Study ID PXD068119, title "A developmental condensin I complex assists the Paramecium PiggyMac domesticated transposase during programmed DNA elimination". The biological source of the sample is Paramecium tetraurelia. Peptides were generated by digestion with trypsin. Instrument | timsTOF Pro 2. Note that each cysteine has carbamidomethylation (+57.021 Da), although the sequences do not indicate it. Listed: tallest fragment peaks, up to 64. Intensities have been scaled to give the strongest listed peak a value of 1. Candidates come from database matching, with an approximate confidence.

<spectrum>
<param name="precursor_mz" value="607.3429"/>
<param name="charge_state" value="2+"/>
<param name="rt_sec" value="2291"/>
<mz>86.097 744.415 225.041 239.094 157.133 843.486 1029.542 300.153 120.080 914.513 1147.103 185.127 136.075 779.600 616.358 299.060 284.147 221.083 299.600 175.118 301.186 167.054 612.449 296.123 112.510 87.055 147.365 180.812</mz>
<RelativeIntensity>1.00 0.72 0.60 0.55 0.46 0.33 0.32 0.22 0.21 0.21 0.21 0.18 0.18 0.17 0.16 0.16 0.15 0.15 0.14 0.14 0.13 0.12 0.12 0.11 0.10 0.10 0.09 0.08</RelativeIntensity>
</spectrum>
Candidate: LADAVQTTLGPK
Estimated confidence: 99%
Formula: C53H92N14O18
Monoisotopic mass: 1212.6714 Da
Explained intensity: 52%
Cleavages seen: 6 of 11
Measured neutral mass: 1212.671 Da
Order not fixed by the main ion series: L1-A2, T7-L9, G10-K12
Annotated peaks:
| m/z | ion |
|---|---|
| 86.10 | L/I immonium |
| 157.13 | a2 |
| 185.13 | b2 |
| 300.15 | b3 |
| 301.19 | y3 |
| 616.36 | y6 |
| 744.42 | y7 |
| 843.49 | y8 |
| 914.51 | y9 |
| 1029.54 | y10 |